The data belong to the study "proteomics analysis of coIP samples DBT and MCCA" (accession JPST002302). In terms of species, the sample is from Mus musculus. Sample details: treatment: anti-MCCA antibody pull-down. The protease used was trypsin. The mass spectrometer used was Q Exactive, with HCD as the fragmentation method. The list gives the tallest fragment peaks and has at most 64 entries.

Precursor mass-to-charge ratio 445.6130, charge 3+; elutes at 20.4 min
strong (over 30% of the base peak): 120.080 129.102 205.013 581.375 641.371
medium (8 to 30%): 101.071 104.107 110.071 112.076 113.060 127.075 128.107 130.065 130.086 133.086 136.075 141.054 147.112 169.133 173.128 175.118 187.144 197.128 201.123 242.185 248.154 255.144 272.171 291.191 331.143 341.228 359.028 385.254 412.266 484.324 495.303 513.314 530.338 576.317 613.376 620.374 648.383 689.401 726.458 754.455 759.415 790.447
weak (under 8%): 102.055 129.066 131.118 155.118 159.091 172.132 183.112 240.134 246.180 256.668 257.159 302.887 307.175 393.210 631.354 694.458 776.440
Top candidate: RALATQLPVIPR
Confidence: almost certain
Lower-ranked matches: none
Calculated monoisotopic mass: 1333.8194 Da
Intensity explained: 41%
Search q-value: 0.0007
Measured neutral mass: 1333.817 Da
Stretches of unproven order: R1-L3
Peak assignments: 101.07 (imm Q); 175.12 (y1); 248.15 (b5-H2O++); 255.14 (y2-NH3); 257.16 (b5++); 272.17 (y2); 291.19 (y5++); 341.23 (b3); 385.25 (y3); 412.27 (b4); 484.32 (y4); 495.30 (b5-H2O); 513.31 (b5); 581.38 (y5); 613.38 (a6); 641.37 (b6); 694.46 (y6); 726.46 (a7); 754.46 (b7)